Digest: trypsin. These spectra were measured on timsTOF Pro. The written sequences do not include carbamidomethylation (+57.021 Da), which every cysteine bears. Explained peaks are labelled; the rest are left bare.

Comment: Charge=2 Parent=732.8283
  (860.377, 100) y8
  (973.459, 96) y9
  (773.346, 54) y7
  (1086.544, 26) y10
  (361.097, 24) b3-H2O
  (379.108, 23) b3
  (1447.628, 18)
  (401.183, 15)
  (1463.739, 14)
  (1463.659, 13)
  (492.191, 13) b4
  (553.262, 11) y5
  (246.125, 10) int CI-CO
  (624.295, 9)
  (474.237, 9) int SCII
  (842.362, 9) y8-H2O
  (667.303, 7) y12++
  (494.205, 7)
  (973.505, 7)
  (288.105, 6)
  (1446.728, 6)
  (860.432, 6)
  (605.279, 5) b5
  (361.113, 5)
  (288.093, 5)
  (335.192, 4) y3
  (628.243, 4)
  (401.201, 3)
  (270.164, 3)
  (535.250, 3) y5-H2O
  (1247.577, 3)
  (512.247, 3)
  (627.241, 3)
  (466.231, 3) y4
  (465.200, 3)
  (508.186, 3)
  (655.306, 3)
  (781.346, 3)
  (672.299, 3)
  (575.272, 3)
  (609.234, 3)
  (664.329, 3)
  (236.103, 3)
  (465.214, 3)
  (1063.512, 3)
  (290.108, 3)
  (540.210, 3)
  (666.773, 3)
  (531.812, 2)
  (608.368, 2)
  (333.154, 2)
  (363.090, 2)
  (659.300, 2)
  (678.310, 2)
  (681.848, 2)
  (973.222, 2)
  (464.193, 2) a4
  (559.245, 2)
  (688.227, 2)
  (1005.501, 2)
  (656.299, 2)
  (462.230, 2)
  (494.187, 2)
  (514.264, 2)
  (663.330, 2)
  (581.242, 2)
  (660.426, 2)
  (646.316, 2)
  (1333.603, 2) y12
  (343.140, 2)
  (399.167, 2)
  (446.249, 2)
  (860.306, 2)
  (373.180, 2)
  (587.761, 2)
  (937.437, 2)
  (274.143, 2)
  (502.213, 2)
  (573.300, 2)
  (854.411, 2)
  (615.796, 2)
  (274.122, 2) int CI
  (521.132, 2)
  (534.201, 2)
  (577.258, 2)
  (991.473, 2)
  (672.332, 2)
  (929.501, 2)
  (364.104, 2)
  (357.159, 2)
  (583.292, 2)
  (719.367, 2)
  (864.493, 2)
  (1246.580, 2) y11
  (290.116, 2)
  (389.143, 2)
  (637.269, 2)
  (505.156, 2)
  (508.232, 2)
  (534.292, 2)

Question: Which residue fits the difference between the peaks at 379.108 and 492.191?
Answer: A difference of 113.083 is observed; it matches leucine or isoleucine (L/I), residue mass 113.084.

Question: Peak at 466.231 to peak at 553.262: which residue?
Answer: A difference of 87.031 is observed; it matches serine (S), residue mass 87.032.

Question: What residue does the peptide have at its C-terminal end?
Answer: Lysine (K).

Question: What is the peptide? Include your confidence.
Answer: MSCIISGYSMTSK
Confidence: 99%

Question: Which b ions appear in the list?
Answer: b3, b4 and b5.

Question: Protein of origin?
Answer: Ig-like domain-containing protein (A0A8D0D2N7, Sander lucioperca), residues 40 to 52.

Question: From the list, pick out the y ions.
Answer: y3, y4, y5, y7, y8, y9, y10, y11 and y12.